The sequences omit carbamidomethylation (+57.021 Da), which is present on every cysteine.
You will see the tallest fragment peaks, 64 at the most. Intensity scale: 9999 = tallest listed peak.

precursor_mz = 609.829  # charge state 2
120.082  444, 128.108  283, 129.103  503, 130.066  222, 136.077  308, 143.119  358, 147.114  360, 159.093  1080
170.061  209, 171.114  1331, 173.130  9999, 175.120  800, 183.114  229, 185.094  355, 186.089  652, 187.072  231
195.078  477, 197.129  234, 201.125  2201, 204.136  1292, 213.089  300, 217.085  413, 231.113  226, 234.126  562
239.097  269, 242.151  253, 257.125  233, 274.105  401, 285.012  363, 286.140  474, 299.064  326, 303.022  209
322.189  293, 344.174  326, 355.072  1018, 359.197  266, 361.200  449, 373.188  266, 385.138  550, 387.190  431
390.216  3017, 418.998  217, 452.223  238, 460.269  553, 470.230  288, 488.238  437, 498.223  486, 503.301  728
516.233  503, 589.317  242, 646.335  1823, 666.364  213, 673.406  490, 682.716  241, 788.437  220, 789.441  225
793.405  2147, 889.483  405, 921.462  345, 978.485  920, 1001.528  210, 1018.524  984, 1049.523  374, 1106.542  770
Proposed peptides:
1) TVETDGLIWGK | secure, 99%
Mods: none
Monoisotopic mass: 1217.6292 Da
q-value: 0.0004
Identified fragments:
120.082  444 [none], 128.108  283 [none], 129.103  503 [y1-H2O+], 130.066  222 [none], 136.077  308 [none], 143.119  358 [int. GL-CO], 147.114  360 [y1+], 159.093  1080 [imm. W]
170.061  209 [none], 171.114  1331 [int. GL], 173.130  9999 [a2+], 175.120  800 [none], 183.114  229 [b2-H2O+], 185.094  355 [none], 186.089  652 [none], 187.072  231 [none]
195.078  477 [none], 197.129  234 [none], 201.125  2201 [b2+], 204.136  1292 [y2+], 213.089  300 [none], 217.085  413 [int. TD], 231.113  226 [none], 234.126  562 [none]
239.097  269 [none], 242.151  253 [none], 257.125  233 [none], 274.105  401 [int. TDG], 285.012  363 [none], 286.140  474 [int. DGL], 299.064  326 [none], 303.022  209 [none]
322.189  293 [none], 344.174  326 [none], 355.072  1018 [none], 359.197  266 [none], 361.200  449 [none], 373.188  266 [y3-NH3+], 385.138  550 [none], 387.190  431 [int. TDGL]
390.216  3017 [y3+], 418.998  217 [none], 452.223  238 [none], 460.269  553 [none], 470.230  288 [none], 488.238  437 [none], 498.223  486 [none], 503.301  728 [y4+]
516.233  503 [none], 589.317  242 [none], 646.335  1823 [none], 666.364  213 [none], 673.406  490 [y6+], 682.716  241 [none], 788.437  220 [y7+], 789.441  225 [y7+ M+1]
793.405  2147 [none], 889.483  405 [y8+], 921.462  345 [none], 978.485  920 [none], 1001.528  210 [none], 1018.524  984 [y9+], 1049.523  374 [none], 1106.542  770 [none]

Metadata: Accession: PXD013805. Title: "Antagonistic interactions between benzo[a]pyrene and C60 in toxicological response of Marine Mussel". Species sampled: Mytilus galloprovincialis. Sample conditions: material: digestive gland. Protein digestion was performed with trypsin. Acquired on LTQ Orbitrap Velos.